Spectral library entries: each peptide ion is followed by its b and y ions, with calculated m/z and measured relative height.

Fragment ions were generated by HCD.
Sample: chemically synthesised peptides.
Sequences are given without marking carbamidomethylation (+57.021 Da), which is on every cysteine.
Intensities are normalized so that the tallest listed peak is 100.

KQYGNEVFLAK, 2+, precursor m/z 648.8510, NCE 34
147.113	42	y1
218.150	71	y2
257.161	20	b2
331.234	34	y3
360.669	8	b6 2+
420.224	9	b3
478.302	51	y4
575.798	14	b10 2+
577.371	18	y5
706.413	9	y6
720.331	31	b6
819.400	48	b7
877.478	48	y8
966.468	55	b8
1040.541	100	y9
1079.552	17	b9
1150.589	20	b10
1168.600	31	y10

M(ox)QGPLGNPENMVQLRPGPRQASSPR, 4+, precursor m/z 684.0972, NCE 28
175.119	1	y1
276.101	25	b2
333.123	11	b3
517.273	2	y5
526.783	1	y10 2+
543.260	2	b5
598.657	2	y16 3+
645.331	1	y6
674.022	47	y18 3+
712.036	14	y19 3+
714.324	1	b7
731.043	41	y20 3+
768.738	8	y21 3+
801.089	64	y22 3+
801.433	78	y7
820.096	100	y23 3+
841.411	4	b15 2+
862.782	7	y24 3+
1010.529	2	y18 2+

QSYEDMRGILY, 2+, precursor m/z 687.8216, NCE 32
182.081	83	y1
216.098	35	b2
295.165	54	y2
379.161	9	b3
484.201	3	b8 2+
540.743	3	b9 2+
597.285	17	b10 2+
621.372	16	y5
752.412	100	y6
867.439	64	y7
910.372	2	b7
967.394	7	b8
996.482	66	y8
1080.478	14	b9
1159.545	84	y9
1193.562	5	b10
1246.577	36	y10

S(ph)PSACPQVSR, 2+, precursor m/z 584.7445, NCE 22
175.119	6	y1
262.151	24	y2
265.058	21	b2
352.090	11	b3
361.219	7	y3
373.684	6	y6 2+
423.128	16	b4
452.719	23	y8 2+
501.245	9	y9 2+
583.158	24	b5
586.331	100	y5
746.361	89	y6
808.270	4	b7
817.398	44	y7
904.431	13	y8
907.338	7	b8